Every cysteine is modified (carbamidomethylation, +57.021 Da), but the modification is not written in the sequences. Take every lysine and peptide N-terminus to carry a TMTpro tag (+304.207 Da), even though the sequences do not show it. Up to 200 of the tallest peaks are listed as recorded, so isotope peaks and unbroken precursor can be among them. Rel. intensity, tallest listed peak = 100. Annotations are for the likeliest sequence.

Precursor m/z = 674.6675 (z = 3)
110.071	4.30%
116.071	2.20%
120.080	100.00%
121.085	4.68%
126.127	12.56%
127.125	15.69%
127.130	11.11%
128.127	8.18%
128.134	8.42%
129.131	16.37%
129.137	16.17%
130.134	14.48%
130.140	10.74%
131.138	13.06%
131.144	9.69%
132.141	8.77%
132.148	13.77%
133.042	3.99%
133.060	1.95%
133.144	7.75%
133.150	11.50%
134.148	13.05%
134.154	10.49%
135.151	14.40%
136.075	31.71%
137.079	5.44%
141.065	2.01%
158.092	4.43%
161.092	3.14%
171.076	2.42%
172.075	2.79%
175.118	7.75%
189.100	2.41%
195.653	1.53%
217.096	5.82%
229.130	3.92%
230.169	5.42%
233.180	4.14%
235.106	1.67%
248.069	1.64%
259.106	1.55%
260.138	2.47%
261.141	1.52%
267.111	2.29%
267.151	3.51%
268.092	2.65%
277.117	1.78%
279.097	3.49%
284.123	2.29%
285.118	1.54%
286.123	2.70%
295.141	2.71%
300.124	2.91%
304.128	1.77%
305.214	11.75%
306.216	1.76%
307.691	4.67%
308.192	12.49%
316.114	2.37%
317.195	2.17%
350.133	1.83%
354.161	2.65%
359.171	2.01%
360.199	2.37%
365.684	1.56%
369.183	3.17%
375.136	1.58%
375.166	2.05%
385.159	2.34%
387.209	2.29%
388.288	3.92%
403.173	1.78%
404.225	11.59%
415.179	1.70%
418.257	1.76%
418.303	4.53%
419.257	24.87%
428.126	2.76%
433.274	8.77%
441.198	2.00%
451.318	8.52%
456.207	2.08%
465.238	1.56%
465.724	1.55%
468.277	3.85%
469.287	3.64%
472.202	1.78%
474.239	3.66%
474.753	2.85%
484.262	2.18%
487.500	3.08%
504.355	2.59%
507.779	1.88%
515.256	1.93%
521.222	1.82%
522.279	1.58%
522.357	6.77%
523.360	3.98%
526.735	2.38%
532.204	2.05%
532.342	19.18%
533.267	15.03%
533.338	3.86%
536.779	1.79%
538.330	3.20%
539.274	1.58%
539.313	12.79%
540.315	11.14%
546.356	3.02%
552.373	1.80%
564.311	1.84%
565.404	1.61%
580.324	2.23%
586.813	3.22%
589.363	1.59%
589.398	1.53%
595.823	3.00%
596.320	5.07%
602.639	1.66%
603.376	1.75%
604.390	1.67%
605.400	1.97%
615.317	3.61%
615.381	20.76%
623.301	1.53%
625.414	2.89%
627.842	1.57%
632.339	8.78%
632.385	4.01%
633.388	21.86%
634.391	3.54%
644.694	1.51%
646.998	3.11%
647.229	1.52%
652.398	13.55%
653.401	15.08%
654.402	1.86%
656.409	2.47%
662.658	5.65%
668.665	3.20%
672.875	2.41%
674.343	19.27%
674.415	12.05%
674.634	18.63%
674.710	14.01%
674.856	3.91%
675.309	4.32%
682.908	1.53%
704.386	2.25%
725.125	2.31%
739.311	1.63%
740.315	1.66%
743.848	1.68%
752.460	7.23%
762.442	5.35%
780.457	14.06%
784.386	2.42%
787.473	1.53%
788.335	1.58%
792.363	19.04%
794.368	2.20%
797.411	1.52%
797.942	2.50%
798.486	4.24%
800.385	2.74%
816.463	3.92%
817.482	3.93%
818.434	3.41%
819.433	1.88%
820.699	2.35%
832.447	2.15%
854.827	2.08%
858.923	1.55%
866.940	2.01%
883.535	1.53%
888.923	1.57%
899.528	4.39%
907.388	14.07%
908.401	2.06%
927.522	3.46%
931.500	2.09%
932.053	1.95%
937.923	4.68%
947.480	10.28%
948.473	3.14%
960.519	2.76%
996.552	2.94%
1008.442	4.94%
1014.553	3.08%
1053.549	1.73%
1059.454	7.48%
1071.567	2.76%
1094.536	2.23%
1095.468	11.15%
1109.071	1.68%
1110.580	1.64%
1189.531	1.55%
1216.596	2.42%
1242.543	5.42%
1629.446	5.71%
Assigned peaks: 175.118 (y1 +R), 404.225 (y4 +GTA), 533.267 (y5 +E), 632.339 (y6 +V), 792.363 (y7 +C), 907.388 (y8 +N(+0.98)), 1008.442 (y9 +T), 1095.468 (y10 +S), 1242.543 (y11 +F), 419.257 (b1 +N), 532.342 (b2 +I), 633.388 (b3 +T), 780.457 (b4 +F), 927.522 (b5 +F), 1014.553 (b6 +S), 158.092 (y1-17), 229.130 (y2-17), 515.256 (y5-18), 615.317 (y6-17), 615.381 (b3-18), 762.442 (b4-18), 996.552 (b6-18), 605.400 (a3), 752.460 (a4), 899.528 (a5), 668.665 (precursor-18(3+)), 217.096 (int(FS-18)), 235.106 (int(FS)), 120.080 (F immonium), 133.042 (C(cam) immonium), 305.214 (intact tag), 126.127 (reporter), 127.125 (reporter), 127.130 (reporter), 128.127 (reporter), 128.134 (reporter), 129.131 (reporter), 129.137 (reporter), 130.134 (reporter), 130.140 (reporter), 131.138 (reporter), 131.144 (reporter), 132.141 (reporter), 132.148 (reporter), 133.144 (reporter), 133.150 (reporter), 134.148 (reporter), 134.154 (reporter), 135.151 (reporter), 121.085 (F immonium iso1), 306.216 (intact tag iso1), 634.391 (b3 iso1)
Best hit: NITFFSTN(+0.98)CVEGTAR 0.99
PTMs: deamidation on N8
Chemical formula: C81[13C]7H137N21[15N]2O29S
Calculated monoisotopic mass: 2020.9849 Da
Precursor error: -2.1 ppm
Bonds covered: 12 of 14
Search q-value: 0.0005
Measured neutral mass: 2020.981 Da
Stretches of unproven order: G12-A14

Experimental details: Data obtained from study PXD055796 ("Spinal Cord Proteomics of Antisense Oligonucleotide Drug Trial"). Sample source (organism): Homo sapiens. Conditions of this sample: run type: fraction series; material: spinal cord tissue; extract: high-pH reversed-phase peptide fraction; fraction: 87. Digestion of the proteins employed trypsin. MS/MS on Orbitrap Astral, fragmentation by HCD.